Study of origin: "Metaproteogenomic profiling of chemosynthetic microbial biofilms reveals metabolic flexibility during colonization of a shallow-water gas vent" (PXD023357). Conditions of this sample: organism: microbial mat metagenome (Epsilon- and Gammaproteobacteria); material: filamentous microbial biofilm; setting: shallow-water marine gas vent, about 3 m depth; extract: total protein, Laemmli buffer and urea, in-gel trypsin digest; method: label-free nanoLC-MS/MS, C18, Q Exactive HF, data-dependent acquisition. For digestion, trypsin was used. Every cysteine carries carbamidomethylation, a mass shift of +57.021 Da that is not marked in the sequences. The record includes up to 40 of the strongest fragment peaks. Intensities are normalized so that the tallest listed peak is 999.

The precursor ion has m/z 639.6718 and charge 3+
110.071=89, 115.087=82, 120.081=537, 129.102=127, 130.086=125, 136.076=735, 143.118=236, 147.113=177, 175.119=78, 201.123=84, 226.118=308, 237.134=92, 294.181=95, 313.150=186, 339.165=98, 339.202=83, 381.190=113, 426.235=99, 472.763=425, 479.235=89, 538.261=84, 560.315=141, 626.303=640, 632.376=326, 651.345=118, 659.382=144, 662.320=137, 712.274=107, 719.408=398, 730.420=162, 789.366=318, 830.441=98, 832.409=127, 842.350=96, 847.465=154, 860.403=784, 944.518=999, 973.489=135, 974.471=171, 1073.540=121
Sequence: VHGGQFYALPQSPQLFK
Confidence in the match: 0.99
Chemical formula: C91H133N23O23
Calculated monoisotopic mass: 1915.9945 Da
Error: -0.5 ppm
Matched intensity: 81%
Backbone bonds with an ion: 11 of 16
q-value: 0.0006
Precursor neutral mass: 1915.994 Da
Peaks accounted for: imm. H at 110.071, imm. F at 120.081, y1-H2O+ at 129.102, y1-NH3+ at 130.086, imm. Y at 136.076, y1+ at 147.113, internal PQ at 226.118, b2+ at 237.134, y2+ at 294.181, internal PQS at 313.150, internal LPQ at 339.202, internal LPQS at 426.235, y8++ at 472.763, b5+ at 479.235, internal PQSPQ at 538.261, b6+ at 626.303, y5+ at 632.376, internal PQSPQL at 651.345, y6+ at 719.408, b7+ at 789.366, y7-NH3+ at 830.441, a8+ at 832.409, y7+ at 847.465, b8+ at 860.403, y8+ at 944.518, b9+ at 973.489